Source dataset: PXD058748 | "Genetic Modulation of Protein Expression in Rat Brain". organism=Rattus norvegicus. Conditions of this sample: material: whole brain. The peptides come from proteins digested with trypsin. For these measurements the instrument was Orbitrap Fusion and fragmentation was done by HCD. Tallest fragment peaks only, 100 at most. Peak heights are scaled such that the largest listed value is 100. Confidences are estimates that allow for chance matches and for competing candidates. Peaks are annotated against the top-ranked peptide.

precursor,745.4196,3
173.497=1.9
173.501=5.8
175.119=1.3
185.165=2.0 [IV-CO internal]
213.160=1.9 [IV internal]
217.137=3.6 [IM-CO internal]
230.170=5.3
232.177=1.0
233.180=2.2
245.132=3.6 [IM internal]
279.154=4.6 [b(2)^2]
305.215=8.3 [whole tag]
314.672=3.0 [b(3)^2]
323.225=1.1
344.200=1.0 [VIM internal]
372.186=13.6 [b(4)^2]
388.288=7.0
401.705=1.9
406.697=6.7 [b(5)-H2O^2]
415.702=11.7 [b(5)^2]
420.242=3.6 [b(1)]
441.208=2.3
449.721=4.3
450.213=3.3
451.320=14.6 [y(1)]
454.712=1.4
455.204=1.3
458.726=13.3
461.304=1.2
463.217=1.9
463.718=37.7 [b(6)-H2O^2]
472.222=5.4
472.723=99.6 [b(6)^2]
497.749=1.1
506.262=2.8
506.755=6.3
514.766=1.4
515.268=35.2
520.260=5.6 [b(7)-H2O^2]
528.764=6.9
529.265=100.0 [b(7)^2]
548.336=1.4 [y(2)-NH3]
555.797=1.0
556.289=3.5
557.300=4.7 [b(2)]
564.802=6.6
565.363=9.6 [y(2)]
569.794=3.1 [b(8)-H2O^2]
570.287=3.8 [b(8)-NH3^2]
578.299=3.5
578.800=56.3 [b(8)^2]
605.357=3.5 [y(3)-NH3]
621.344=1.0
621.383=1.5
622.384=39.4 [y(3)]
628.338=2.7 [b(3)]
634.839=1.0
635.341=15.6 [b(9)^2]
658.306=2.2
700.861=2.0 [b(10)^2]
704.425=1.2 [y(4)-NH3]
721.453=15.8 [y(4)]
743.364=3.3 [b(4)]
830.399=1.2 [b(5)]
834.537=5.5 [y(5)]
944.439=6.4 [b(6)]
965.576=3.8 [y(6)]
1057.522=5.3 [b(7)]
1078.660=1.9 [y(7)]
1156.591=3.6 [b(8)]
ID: (+304.21)-DHADSNIVIMLVGNK(+304.21), confident
Elemental formula: C85[13C]14H166N22[15N]4O29S
Share of listed intensity explained: 79%
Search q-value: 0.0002
Order taken from the database: none